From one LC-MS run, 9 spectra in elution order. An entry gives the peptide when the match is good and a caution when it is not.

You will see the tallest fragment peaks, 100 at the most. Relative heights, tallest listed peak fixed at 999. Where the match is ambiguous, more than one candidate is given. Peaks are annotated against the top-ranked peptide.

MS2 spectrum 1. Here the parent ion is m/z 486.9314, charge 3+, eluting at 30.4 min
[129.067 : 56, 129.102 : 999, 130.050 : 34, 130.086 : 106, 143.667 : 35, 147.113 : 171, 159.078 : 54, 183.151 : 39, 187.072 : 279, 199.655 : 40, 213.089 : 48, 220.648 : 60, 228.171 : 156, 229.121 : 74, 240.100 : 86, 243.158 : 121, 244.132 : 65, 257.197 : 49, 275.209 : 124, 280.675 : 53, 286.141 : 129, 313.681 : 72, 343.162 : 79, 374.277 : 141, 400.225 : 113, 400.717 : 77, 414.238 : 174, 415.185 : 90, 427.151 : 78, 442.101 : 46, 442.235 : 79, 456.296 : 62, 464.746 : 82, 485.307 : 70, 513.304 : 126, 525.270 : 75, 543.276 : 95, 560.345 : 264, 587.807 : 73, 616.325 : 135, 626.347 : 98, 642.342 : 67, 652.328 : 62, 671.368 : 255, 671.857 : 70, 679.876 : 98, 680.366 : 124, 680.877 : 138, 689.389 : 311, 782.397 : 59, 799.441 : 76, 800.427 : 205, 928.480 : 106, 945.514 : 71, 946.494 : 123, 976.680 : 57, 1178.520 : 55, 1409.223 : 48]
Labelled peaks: 129.10 -> y1-H2O, 130.09 -> y1-NH3, 147.11 -> y1, 159.08 -> int DA-CO, 187.07 -> int DA, 228.17 -> b2, 229.12 -> int VE, 243.16 -> y4-H2O++, 244.13 -> int KD, 257.20 -> y2-H2O, 275.21 -> y2, 280.68 -> y5++, 286.14 -> int DAV, 374.28 -> y3, 400.23 -> y7-H2O++, 400.72 -> y7-NH3++, 414.24 -> b4, 415.19 -> int DAVE, 464.75 -> y8-H2O++, 485.31 -> y4-H2O, 513.30 -> b5, 560.35 -> y5, 616.33 -> y11++, 642.34 -> b6, 671.37 -> y6-H2O, 671.86 -> y12-NH3++, 680.37 -> y12++, 689.39 -> y6, 799.44 -> y7-H2O, 800.43 -> y7-NH3, 928.48 -> y8-H2O, 946.49 -> y8
First choice: VKDAVEQQ(deam)GEVKK - 95%
Theoretical neutral mass: 1457.7726 Da; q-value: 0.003; Species: Homo sapiens; Precursor neutral mass: 1457.772 Da

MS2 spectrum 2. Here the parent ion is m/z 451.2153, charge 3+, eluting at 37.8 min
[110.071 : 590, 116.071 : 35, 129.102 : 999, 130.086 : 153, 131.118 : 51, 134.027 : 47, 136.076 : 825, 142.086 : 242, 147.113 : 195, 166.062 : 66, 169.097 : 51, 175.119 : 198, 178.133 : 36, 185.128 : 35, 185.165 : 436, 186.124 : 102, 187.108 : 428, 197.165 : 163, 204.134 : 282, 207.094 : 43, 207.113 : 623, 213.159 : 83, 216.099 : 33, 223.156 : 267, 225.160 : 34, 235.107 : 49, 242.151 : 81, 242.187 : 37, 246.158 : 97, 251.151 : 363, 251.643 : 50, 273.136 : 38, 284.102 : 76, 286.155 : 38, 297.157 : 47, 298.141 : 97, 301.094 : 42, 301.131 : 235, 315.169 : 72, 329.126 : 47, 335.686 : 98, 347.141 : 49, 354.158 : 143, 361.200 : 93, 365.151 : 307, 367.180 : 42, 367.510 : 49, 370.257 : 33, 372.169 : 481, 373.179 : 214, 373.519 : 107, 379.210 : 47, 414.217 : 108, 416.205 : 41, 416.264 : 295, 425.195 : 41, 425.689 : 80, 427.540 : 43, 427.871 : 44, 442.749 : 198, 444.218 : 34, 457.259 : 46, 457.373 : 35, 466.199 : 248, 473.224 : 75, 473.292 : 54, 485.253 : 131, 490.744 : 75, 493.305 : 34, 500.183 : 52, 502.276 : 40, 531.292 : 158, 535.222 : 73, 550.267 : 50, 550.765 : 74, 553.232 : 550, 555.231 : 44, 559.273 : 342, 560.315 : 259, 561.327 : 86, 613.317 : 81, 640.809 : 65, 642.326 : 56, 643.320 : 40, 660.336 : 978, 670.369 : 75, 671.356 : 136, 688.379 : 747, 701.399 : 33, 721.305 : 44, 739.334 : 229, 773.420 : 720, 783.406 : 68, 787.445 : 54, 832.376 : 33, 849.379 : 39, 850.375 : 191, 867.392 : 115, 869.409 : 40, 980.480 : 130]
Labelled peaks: 110.07 -> Imm-H, 129.10 -> y1-H2O, 130.09 -> y1-NH3, 136.08 -> Imm-Y, 147.11 -> y1, 186.12 -> y2-H2O, 187.11 -> y2-NH3, 204.13 -> y2, 207.11 -> a2, 223.16 -> int HL-CO, 235.11 -> b2, 242.15 -> int LQ, 251.15 -> int HL, 273.14 -> int YH-CO, 301.13 -> int YH, 315.17 -> int QK(cm), 347.14 -> y3-H2O, 354.16 -> b3-H2O, 365.15 -> y3, 372.17 -> b3, 379.21 -> int HLQ, 414.22 -> int YHL, 425.20 -> y7-H2O++, 425.69 -> y7-NH3++, 427.54 -> y10+++, 427.87 -> y10+++ 13C, 457.26 -> a4, 466.20 -> y4, 485.25 -> b4, 490.74 -> y8++, 535.22 -> y5-H2O, 550.27 -> y9-H2O++, 550.77 -> y9-NH3++, 553.23 -> y5, 559.27 -> y9++, 613.32 -> b5, 640.81 -> y10++, 739.33 -> y6, 849.38 -> y7-H2O, 850.38 -> y7-NH3, 867.39 -> y7, 869.41 -> b7-NH3, 980.48 -> y8
First choice: AYHLQK(cm)STC(cm)GK - 75%
Precursor neutral mass: 1350.624 Da

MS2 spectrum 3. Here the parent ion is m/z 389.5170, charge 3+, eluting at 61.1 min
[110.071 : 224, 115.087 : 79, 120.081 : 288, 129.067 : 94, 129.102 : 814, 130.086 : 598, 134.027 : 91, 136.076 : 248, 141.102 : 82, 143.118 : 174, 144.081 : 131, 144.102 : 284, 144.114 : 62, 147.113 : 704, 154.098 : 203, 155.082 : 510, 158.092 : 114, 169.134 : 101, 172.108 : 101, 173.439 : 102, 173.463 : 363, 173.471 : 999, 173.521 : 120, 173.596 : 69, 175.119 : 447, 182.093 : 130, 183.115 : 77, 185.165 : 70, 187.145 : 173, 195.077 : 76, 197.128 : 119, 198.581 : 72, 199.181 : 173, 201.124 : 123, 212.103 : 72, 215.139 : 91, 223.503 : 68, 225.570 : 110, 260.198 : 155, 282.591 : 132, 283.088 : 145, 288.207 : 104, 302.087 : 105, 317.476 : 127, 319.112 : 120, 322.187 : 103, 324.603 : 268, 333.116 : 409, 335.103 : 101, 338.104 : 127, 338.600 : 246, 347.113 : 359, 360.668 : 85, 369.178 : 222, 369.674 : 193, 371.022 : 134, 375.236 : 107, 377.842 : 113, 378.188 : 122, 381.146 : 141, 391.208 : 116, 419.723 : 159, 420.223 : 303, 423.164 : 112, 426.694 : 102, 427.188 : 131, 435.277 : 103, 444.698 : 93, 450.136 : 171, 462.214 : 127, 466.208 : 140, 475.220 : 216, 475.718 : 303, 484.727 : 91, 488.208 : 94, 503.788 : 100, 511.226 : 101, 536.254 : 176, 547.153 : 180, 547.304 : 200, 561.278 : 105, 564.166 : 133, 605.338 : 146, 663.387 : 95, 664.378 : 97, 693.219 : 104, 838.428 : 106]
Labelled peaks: 129.10 -> y1-H2O, 130.09 -> y1-NH3, 147.11 -> y1, 172.11 -> a2, 182.09 -> b2-H2O, 260.20 -> y2, 426.69 -> y7-H2O++, 427.19 -> y7-NH3++, 450.14 -> b4, 475.22 -> y8-H2O++, 475.72 -> y8-NH3++, 511.23 -> y9-NH3++, 547.15 -> b5-NH3, 564.17 -> b5, 693.22 -> b6
First choice: QAPDNEITIK plus a calcium ion in place of two protons (+37.947 Da), site not determined - 90%
Species: Homo sapiens; Precursor neutral mass: 1165.529 Da

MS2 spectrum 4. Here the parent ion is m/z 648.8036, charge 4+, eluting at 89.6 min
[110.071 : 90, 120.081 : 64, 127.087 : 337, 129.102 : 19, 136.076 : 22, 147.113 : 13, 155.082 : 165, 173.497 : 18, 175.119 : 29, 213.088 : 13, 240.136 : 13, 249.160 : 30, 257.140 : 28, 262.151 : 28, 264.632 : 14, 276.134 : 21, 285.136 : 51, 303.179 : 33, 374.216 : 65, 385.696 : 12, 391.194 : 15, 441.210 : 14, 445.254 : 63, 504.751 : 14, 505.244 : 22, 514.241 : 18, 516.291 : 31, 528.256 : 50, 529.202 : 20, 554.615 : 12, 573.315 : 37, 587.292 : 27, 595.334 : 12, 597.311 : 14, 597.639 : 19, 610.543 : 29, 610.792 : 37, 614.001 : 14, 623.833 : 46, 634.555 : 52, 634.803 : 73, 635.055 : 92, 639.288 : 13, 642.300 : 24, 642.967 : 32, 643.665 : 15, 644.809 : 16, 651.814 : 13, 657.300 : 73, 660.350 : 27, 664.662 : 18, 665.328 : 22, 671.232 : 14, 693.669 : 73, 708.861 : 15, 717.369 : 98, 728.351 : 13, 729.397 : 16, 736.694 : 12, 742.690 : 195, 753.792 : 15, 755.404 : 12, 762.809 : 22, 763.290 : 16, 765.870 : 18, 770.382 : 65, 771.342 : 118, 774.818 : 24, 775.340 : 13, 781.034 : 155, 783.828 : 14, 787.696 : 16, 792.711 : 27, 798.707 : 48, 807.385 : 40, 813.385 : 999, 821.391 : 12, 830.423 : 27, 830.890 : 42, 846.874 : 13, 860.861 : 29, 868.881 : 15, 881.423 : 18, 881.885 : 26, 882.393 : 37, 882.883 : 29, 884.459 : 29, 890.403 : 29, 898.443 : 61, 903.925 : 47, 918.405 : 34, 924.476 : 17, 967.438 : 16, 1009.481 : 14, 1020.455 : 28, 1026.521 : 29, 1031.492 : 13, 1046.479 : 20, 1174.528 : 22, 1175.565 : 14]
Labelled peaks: none made
First choice: unknown
Precursor neutral mass: 2591.185 Da

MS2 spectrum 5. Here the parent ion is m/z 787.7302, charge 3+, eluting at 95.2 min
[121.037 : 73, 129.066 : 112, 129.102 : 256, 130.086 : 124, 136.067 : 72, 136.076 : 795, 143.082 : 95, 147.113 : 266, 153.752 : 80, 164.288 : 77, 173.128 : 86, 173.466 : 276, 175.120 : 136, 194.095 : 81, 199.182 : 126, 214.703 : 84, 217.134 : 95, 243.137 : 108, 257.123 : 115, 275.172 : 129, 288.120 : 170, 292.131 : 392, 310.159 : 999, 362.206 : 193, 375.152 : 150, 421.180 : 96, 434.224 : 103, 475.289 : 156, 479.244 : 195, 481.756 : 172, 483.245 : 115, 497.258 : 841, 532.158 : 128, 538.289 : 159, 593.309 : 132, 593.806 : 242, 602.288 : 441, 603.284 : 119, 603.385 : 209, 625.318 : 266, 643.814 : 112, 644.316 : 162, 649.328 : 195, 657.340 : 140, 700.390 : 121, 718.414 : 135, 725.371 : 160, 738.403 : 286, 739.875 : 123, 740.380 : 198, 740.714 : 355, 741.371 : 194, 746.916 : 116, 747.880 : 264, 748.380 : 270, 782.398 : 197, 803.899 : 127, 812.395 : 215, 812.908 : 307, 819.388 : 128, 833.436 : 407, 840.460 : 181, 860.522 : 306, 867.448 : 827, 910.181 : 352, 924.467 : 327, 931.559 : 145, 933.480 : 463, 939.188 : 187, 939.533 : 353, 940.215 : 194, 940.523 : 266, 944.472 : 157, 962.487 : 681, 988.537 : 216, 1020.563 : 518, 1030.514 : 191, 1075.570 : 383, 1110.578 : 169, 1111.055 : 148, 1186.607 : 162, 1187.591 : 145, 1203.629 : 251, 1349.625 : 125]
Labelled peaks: 129.10 -> y1-H2O, 130.09 -> y1-NH3, 136.08 -> Imm-Y, 143.08 -> b2, 147.11 -> y1, 243.14 -> int LE, 275.17 -> y2, 292.13 -> int YQ, 362.21 -> y3, 434.22 -> b6++, 475.29 -> y4, 479.24 -> b3-H2O, 483.25 -> int K(bio)Q, 497.26 -> b3, 538.29 -> y9++, 593.31 -> y10-H2O++, 593.81 -> y10-NH3++, 603.39 -> y5, 625.32 -> b4, 643.81 -> b9++, 644.32 -> b9++ 13C, 657.34 -> y11-H2O++, 718.41 -> y6, 725.37 -> int K(bio)QLE, 738.40 -> b5, 740.38 -> y16+++, 740.71 -> y16+++ 13C, 747.88 -> y12++, 748.38 -> y12++ 13C, 803.90 -> y13-NH3++, 812.40 -> y13++, 833.44 -> y7, 867.45 -> b6, 924.47 -> y15-NH3++, 944.47 -> y8-H2O, 962.49 -> y8, 1030.51 -> b7, 1075.57 -> y9, 1186.61 -> y10-NH3, 1203.63 -> y10
First choice: AAK(bio)QLEYQQLEDDKLSQK - 85%
Theoretical neutral mass: 2360.1682 Da; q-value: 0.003; Species: Homo sapiens; Precursor neutral mass: 2360.169 Da

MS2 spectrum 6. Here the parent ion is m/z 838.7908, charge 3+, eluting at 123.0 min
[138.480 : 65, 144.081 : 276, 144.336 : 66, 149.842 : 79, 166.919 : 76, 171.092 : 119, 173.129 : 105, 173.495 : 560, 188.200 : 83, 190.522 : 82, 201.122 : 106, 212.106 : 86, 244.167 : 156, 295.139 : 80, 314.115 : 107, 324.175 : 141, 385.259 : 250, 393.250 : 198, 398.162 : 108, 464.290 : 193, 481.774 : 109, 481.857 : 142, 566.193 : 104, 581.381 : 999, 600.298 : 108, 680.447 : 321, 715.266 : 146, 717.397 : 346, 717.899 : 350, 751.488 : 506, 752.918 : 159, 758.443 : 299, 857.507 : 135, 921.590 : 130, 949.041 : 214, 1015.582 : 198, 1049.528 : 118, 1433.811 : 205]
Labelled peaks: 173.13 -> a2, 201.12 -> b2, 385.26 -> y3, 393.25 -> int PPVV, 464.29 -> int PPVVA, 581.38 -> y5, 600.30 -> b6-H2O, 680.45 -> y6, 717.40 -> y14++, 717.90 -> y14++ 13C, 751.49 -> y7, 752.92 -> y15++, 921.59 -> y9, 949.04 -> y19++, 1433.81 -> y14
First choice: SLQTTSPPVVAPGNEN(deam)GLAVPVPLR - 65%; or SLQTTSPPVVAPGN(deam)ENGLAVPVPLR - 20%
The fragments leave the site open.
Species: Homo sapiens; Precursor neutral mass: 2513.351 Da

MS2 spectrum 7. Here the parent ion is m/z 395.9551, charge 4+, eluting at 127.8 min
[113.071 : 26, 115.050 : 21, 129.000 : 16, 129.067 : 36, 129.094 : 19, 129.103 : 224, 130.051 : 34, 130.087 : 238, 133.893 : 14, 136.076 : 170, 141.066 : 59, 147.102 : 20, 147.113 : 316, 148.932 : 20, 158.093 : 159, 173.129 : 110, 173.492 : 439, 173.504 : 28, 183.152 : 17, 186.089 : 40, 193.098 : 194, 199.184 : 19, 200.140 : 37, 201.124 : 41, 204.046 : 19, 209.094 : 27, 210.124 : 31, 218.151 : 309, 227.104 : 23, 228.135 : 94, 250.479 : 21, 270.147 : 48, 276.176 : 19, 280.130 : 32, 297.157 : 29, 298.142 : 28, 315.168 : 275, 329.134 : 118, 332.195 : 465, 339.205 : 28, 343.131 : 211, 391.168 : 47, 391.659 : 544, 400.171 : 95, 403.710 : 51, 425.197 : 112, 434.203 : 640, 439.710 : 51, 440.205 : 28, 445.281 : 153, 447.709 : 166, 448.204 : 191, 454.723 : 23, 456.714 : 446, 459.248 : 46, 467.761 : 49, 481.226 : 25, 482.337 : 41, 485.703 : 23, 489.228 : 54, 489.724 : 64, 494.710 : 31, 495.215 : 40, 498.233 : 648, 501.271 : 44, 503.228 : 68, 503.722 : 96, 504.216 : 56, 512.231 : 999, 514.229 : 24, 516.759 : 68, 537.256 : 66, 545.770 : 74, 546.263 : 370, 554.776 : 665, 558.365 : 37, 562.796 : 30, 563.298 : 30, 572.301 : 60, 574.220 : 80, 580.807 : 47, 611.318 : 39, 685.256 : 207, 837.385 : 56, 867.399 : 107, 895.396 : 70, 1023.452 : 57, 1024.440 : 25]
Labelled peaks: 129.10 -> y1-H2O, 130.09 -> y1-NH3, 136.08 -> Imm-Y, 147.11 -> y1, 193.10 -> a2, 200.14 -> y2-H2O, 201.12 -> y2-NH3, 218.15 -> y2, 280.13 -> a3, 315.17 -> y3-NH3, 332.20 -> y3, 339.21 -> int PIQ, 445.28 -> y4, 558.37 -> y5, 580.81 -> y10++, 685.26 -> b6, 867.40 -> a8, 895.40 -> b8, 1023.45 -> b9
First choice: GYSLPEPIQLLNAK + a calcium ion in place of two protons (+37.947 Da) (site open) - 90%
Species: Escherichia coli; Precursor neutral mass: 1579.791 Da

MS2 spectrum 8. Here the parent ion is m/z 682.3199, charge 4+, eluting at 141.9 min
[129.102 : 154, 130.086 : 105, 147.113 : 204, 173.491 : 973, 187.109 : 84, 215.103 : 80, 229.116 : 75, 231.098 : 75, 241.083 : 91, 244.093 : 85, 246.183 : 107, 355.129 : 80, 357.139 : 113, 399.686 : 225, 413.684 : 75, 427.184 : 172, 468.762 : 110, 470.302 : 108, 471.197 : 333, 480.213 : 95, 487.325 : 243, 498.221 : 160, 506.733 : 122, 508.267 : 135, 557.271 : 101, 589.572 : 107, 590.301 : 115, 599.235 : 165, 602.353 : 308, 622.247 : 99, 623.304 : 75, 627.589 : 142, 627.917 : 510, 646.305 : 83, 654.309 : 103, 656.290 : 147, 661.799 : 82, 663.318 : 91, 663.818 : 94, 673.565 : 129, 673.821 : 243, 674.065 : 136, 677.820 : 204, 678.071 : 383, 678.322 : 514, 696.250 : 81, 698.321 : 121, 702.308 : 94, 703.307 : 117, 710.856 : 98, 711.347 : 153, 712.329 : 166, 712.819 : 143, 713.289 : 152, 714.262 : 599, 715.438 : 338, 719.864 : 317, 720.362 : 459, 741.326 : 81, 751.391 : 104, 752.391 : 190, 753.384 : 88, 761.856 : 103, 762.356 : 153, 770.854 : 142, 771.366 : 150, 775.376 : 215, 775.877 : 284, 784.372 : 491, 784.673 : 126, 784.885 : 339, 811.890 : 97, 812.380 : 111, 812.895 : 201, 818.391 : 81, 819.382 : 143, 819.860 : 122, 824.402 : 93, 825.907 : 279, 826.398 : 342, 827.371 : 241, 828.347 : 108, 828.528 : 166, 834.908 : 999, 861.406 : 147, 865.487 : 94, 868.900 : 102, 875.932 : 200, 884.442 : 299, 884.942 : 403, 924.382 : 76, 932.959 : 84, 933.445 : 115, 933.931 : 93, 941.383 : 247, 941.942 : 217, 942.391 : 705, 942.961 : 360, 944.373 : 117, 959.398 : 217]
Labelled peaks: 129.10 -> y1-H2O, 130.09 -> y1-NH3, 147.11 -> y1, 187.11 -> int DV-CO, 215.10 -> int DV, 231.10 -> int TE, 241.08 -> b2-NH3, 244.09 -> int DQ, 246.18 -> y2, 355.13 -> b3-H2O, 357.14 -> b6-H2O++, 413.68 -> b7-H2O++, 470.30 -> y4-NH3, 471.20 -> b8-H2O++, 487.33 -> y4, 599.24 -> b5-NH3, 602.35 -> y5, 654.31 -> y11-H2O++, 663.32 -> y11++, 663.82 -> y11++ 13C, 677.82 -> prec-H2O++++, 678.07 -> prec-NH3++++, 678.32 -> prec-NH3++++ 13C, 710.86 -> y12-H2O++, 711.35 -> y12-NH3++, 714.26 -> b6-NH3, 715.44 -> y6, 719.86 -> y12++, 720.36 -> y12++ 13C, 775.38 -> y13-H2O++, 775.88 -> y13-NH3++, 784.37 -> y13++, 825.91 -> y14-H2O++, 826.40 -> y14-NH3++, 828.53 -> y7, 834.91 -> y14++, 875.93 -> y15-NH3++, 884.44 -> y15++, 884.94 -> y15++ 13C, 932.96 -> y16-H2O++, 933.45 -> y16-NH3++, 941.38 -> b8-H2O, 941.94 -> y16++, 959.40 -> b8
First choice: QEDKDDLDVTELTNEDLLDQLVK, carrying a calcium ion in place of two protons (+37.947 Da) at an undetermined site - 90%
Species: Homo sapiens; Precursor neutral mass: 2725.250 Da

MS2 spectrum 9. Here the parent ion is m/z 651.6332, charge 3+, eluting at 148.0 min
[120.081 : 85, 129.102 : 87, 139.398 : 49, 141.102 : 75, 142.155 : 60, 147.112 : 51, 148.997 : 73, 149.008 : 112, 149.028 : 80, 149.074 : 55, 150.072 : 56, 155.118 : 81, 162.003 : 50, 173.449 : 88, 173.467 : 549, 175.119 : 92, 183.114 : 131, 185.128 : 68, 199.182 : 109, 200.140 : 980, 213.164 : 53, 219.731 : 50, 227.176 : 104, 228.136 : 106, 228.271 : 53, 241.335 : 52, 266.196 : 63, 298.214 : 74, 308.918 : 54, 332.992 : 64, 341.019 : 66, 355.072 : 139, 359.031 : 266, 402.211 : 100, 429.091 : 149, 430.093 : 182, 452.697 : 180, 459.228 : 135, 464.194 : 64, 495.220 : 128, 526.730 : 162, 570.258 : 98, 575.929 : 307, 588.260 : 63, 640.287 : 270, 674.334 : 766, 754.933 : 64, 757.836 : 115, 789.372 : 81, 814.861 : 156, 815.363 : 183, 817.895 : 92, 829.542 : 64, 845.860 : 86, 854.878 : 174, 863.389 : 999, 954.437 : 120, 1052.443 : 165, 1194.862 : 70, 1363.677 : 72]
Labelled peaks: 120.08 -> Imm-F, 175.12 -> y1, 200.14 -> a2, 228.14 -> b2, 464.19 -> y3, 575.93 -> y14+++, 674.33 -> y5, 757.84 -> y12++, 814.86 -> y13++, 815.36 -> y13++ 13C, 854.88 -> y14-NH3++, 863.39 -> y14++
First choice: NIPNGLQEFLDPLC(cm)QR and a calcium ion in place of two protons (+37.947 Da), position not fixed by the fragments - 40%
Precursor neutral mass: 1951.878 Da

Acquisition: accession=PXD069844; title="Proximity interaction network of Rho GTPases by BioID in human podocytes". The sample was sourced from Homo sapiens. Recorded for this sample: material: immortalized podocytes, streptavidin pulldown; treatment: BioID bait Rac1; genotype: wild type. Digestion of the proteins employed trypsin. Instrument = Orbitrap Fusion.